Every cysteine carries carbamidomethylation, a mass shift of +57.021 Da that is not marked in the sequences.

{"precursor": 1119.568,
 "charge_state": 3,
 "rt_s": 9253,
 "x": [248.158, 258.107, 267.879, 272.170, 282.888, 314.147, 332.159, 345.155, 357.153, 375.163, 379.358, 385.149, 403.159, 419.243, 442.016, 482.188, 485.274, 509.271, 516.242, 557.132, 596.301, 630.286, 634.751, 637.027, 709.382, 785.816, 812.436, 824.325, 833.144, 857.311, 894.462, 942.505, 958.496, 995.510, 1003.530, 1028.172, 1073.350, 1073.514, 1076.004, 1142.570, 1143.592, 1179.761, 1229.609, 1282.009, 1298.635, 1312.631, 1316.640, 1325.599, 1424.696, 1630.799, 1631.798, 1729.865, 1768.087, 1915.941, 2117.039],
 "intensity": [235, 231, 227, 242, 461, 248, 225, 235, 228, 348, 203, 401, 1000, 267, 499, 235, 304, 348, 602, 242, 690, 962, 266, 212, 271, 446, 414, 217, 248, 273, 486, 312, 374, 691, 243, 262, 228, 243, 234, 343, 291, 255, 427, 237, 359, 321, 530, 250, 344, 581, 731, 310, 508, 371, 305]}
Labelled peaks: y2 = 248.158, a3 = 375.163, b3-H2O = 385.149, b3 = 403.159, y4 = 509.271, b4 = 516.242, y5 = 596.301, b6 = 630.286, y6 = 709.382, y8 = 894.462, y9 = 995.510, y10 = 1142.570, y11 = 1229.609, y12-H2O = 1298.635, y12 = 1316.640, b15-H2O = 1424.696, y16 = 1630.799, y16 13C = 1631.798, y17 = 1729.865
Proposed peptide: (ac)-SSWLGGIGSGLGQSLGQVGGSLSSFTGQISNFTK
Match probability: 90%
Runners-up: nothing close
Modified residues: acetylation on the N-terminus
Chemical formula: C147H230N40O50
Theoretical neutral mass: 3355.6684 Da
Intensity explained: 48%
Backbone bonds with an ion: 14 of 33
Protein: Thyroid hormone receptor interactor 11 (TRIP11, A0A671X5V3)
Position in protein: 2-35

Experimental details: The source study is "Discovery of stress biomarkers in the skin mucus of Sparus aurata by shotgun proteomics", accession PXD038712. The biological material was derived from Sparus aurata. The sample: material: skin mucus; treatment: hypoxia. Digestion enzyme: trypsin. Instrument of acquisition: Q Exactive.